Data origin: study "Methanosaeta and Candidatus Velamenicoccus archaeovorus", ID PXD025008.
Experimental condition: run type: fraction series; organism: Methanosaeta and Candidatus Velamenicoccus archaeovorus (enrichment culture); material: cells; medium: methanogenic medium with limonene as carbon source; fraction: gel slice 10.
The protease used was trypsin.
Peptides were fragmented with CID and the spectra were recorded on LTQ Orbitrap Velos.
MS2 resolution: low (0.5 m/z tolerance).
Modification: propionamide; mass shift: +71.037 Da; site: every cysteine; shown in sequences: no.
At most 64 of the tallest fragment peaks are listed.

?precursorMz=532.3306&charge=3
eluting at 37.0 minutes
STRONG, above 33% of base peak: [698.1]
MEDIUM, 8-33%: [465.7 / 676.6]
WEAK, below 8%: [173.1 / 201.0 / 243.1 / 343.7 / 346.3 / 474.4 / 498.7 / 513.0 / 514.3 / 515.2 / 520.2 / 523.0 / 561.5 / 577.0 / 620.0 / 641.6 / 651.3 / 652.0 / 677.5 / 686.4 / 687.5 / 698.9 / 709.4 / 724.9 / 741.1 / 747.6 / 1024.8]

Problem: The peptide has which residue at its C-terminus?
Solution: That is lysine (K).

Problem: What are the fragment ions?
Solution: 686.4 = y6; 343.7 = y6++; 513.0 = y9++ +PIK; 577.0 = y10++ +K; 641.6 = y11++ +E; 698.1 = y12++ +L; 465.7 = y12+++; 498.7 = y13+++ +V; 201.0 = b2 +TV; 651.3 = b6-NH3; 173.1 = a2; 687.5 = y6 13C

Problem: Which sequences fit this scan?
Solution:
- TVLEKPIKPDTLLK	firm

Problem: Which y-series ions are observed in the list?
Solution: y6, y9, y10, y11, y12 and y13.

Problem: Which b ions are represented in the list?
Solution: b2.

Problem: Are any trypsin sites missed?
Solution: None present.

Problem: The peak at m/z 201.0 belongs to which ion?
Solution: m/z 201.0, ion b2, the first 2 residues (TV), charge 1+.